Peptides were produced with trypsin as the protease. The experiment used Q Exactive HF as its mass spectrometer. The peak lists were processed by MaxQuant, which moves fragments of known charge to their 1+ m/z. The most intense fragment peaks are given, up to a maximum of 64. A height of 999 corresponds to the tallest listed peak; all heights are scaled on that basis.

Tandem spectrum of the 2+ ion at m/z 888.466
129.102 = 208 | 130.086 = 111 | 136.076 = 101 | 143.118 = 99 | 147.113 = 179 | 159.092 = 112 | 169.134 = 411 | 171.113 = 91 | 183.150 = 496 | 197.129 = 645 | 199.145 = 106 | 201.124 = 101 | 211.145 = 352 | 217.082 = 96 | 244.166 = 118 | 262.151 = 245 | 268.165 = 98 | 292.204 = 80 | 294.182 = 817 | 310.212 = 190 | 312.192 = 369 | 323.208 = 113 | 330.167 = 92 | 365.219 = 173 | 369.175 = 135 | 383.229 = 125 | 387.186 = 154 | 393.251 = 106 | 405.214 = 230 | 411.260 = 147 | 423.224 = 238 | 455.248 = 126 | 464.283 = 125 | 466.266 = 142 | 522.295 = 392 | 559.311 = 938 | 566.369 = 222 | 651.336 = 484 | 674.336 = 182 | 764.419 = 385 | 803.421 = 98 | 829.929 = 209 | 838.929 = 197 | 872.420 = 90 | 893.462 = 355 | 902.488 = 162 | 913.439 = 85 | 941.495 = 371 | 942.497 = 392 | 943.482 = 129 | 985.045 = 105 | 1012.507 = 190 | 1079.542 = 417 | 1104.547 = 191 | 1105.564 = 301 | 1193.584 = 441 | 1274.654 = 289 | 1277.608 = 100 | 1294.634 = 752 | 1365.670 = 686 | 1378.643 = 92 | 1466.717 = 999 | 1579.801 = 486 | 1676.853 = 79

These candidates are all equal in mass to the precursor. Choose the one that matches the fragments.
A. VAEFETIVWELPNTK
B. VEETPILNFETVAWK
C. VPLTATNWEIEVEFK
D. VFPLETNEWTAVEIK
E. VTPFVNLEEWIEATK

VPLTATNWEIEVEFK, candidate C.

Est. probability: 99%
Peak assignments: 147.11 = y1; 294.18 = y2; 423.22 = y3; 522.30 = y4; 651.34 = y5; 764.42 = y6; 893.46 = y7; 1079.54 = y8; 1193.58 = y9; 1294.63 = y10; 1365.67 = y11; 1466.72 = y12; 1579.80 = y13; 1676.85 = y14; 838.93 = y14++; 197.13 = b2; 310.21 = b3; 411.26 = b4; 1012.51 = b9; 129.10 = y1-H2O; 130.09 = y1-NH3; 405.21 = y3-H2O; 1277.61 = y10-NH3; 674.34 = y11-H2O++; 829.93 = y14-H2O++; 292.20 = b3-H2O; 393.25 = b4-H2O; 464.28 = b5-H2O; 169.13 = a2; 183.15 = internal PL-CO; 211.15 = internal PL; 312.19 = internal PLT; 383.23 = internal PLTA; 159.09 = imm(W)